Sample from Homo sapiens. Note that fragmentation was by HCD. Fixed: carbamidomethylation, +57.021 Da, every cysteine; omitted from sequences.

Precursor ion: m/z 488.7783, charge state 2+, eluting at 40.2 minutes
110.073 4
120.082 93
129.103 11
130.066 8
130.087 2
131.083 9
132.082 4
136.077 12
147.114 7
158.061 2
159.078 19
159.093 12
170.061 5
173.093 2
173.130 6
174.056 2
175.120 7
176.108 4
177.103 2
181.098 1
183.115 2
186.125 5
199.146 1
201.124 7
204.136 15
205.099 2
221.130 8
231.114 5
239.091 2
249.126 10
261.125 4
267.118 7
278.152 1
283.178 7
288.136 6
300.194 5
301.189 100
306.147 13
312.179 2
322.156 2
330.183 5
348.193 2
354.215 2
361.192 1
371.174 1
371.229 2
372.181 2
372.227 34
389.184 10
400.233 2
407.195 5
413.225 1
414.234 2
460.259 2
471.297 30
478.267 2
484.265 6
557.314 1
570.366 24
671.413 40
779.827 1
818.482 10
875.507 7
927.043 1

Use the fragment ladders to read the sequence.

The 2+ precursor ion, m/z 488.7783, has neutral mass 975.542 Da.

y series, C-terminal end first, starting from the mass of water plus a proton (19.018):
y1 147.114: +128.096 = K
y2 204.136: +57.022 = G
y3 301.189: +97.053 = P
y4 372.227: +71.038 = A
y5 471.297: +99.070 = V
y6 570.366: +99.069 = V
y7 671.413: +101.047 = T
y8 818.482: +147.069 = F
y9 875.507: +57.025 = G
Whole peptide (MH+) minus the last y ion: 101.04 = T

Stepping through the b ions from the N-terminus, beginning from a proton (1.007):
b2 159.078: +158.071 = a gap that fits A + S, or G + T (order open)
b3 306.147: +147.069 = F
b4 407.195: +101.048 = T

We match the spectrum to TGFTVVAPGK, calculated mass 975.539 Da.

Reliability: 0.99
Peak labels:
- F immonium, 120.08
- y1-H2O, 129.10
- y1-NH3, 130.09
- a2, 131.08
- y1, 147.11
- b2, 159.08
- int(TV-CO), 173.13
- int(GF-CO), 177.10
- int(TV-H2O), 183.12
- y2-H2O, 186.13
- int(VV), 199.15
- int(TV), 201.12
- y2, 204.14
- int(GF), 205.10
- int(FT-CO), 221.13
- int(FT-H2O), 231.11
- int(FT), 249.13
- a3, 278.15
- y3-H2O, 283.18
- b3-H2O, 288.14
- int(TVV), 300.19
- y3, 301.19
- b3, 306.15
- int(FTV-H2O), 330.18
- int(FTV), 348.19
- y4-H2O, 354.22
- int(TVVA), 371.23
- y4, 372.23
- b4-H2O, 389.18
- b4, 407.20
- y5, 471.30
- y6, 570.37
- y7, 671.41
- y8, 818.48
- y9, 875.51